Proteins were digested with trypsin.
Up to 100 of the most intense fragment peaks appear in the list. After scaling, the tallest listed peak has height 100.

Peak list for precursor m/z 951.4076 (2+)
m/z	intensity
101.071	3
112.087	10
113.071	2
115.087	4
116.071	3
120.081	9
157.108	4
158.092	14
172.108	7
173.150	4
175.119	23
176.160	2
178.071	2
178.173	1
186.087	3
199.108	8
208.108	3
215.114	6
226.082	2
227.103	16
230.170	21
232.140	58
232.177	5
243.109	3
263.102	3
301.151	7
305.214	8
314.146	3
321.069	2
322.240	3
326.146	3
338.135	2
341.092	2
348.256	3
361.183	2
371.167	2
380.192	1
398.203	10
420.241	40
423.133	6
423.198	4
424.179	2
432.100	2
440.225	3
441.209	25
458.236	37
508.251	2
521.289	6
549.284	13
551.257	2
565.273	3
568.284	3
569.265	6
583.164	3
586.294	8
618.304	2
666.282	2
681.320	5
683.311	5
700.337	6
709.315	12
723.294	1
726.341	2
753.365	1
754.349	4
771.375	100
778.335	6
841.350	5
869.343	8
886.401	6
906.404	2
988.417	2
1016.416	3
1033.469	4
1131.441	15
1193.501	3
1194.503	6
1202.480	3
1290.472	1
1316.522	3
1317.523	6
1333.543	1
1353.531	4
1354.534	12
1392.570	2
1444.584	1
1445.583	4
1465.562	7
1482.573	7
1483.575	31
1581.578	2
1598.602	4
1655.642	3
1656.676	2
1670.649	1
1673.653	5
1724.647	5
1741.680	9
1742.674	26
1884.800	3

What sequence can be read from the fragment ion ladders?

With a charge of 2+, the precursor at m/z 951.4076 amounts to 1900.801 Da as a neutral molecule.

y series, C-terminal residue first, counted from water plus a proton (19.018):
y1 175.119: +156.101 = R
y2 232.140: +57.021 = G
y3 361.183: +129.043 = E
y4 458.236: +97.053 = P
y5 586.294: +128.058 = Q
y6 700.337: +114.043 = N
y7 771.375: +71.038 = A
y8 886.401: +115.026 = D
y9 1033.469: +147.068 = F
y10 1193.501: +160.032 = C(+57.02)
y11 1353.531: +160.030 = C(+57.02)
y12 1482.573: +129.042 = E
Delta mass, final y ion to intact peptide (MH+): 419.23 = D with the terminal +304.21

Start at 1.007 (a proton) and follow the b series from the N-terminus:
b1 420.241: +419.234 = D with the terminal +304.21
b2 549.284: +129.043 = E
b3 709.315: +160.031 = C(+57.02)
b4 869.343: +160.028 = C(+57.02)
b5 1016.416: +147.073 = F
b6 1131.441: +115.025 = D
b7 1202.480: +71.039 = A
b8 1316.522: +114.042 = N
b9 1444.584: +128.062 = Q

The matching sequence is [TMTpro]-DEC[Carbamidomethyl]C[Carbamidomethyl]FDANQPEGR, which has a calculated mass of 1900.800 Da.

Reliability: 0.99
Peak labels: {"immonium Q": 101.071, "immonium R-NH3": 112.087, "immonium F": 120.081, "y1-H2O": 157.108, "y1-NH3": 158.092, "y1": 175.119, "internal AN": 186.087, "internal PE-CO": 199.108, "y2-NH3": 215.114, "internal PE": 227.103, "y2": 232.140, "internal NQ": 243.109, "internal FD": 263.102, "tag ion": 305.214, "internal ANQ": 314.146, "internal C[Carbamidomethyl]C[Carbamidomethyl]": 321.069, "y3": 361.183, "b1": 420.241, "internal C[Carbamidomethyl]FD": 423.133, "y4-H2O": 440.225, "y4-NH3": 441.209, "y4": 458.236, "a2": 521.289, "b2": 549.284, "y5-H2O": 568.284, "y5-NH3": 569.265, "internal C[Carbamidomethyl]C[Carbamidomethyl]FD": 583.164, "y5": 586.294, "a3": 681.320, "y6-NH3": 683.311, "y6": 700.337, "b3": 709.315, "y7-H2O": 753.365, "y7-NH3": 754.349, "y7": 771.375, "a4": 841.350, "b4": 869.343, "y8": 886.401, "a5": 988.417, "b5": 1016.416, "y9": 1033.469, "b6": 1131.441, "y10": 1193.501, "b7": 1202.480, "b8": 1316.522, "y11": 1353.531, "b9": 1444.584, "y12": 1482.573}